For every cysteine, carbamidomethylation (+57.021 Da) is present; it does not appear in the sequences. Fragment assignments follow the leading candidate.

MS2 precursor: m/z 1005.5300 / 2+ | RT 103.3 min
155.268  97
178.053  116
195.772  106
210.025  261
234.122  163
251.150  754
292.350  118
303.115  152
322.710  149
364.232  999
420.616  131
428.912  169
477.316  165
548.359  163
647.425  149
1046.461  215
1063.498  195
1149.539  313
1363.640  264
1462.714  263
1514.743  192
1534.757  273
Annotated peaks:
| m/z | ion |
|---|---|
| 1149.539 | y11 |
| 1363.640 | y13 +DV |
| 1462.714 | y14 +V |
| 251.150 | b2 +LH |
| 364.232 | b3 +L |
| 477.316 | b4 +I |
| 548.359 | b5 +A |
| 647.425 | b6 +V |
Sequence: LHLIAVDVSNDGSLENSVK [0.90]
Modified residues: none; Formula: C86H144N24O31; Theoretical neutral mass: 2009.0429 Da; Precursor error: +1.2 ppm; Backbone bonds with an ion: 6 of 18; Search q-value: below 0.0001; Organism: Caenorhabditis elegans; Order not fixed by the main ion series: L1-H2, D7-V8, S9-K19

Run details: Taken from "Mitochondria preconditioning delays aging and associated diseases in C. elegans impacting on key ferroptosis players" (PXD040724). Taxonomy: Caenorhabditis elegans. Recorded for this sample: material: whole worms; extract: tryptic digest of worm lysate. Peptides were generated by digestion with trypsin. Source instrument: Q Exactive.